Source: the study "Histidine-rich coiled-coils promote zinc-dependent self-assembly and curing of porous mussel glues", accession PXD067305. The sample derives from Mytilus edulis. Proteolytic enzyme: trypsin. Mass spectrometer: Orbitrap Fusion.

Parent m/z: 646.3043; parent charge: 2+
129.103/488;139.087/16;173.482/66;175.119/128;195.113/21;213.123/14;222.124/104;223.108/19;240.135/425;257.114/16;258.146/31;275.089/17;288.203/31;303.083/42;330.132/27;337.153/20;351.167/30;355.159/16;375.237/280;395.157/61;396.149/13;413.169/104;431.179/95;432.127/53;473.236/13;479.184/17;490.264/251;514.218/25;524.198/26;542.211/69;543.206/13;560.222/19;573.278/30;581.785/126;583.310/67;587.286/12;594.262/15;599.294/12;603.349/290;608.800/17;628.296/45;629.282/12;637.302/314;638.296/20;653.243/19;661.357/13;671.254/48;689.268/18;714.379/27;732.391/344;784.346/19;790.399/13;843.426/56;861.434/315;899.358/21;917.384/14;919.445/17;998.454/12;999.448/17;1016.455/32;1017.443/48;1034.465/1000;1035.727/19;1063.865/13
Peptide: unknown
Neutral mass: 1290.594 Da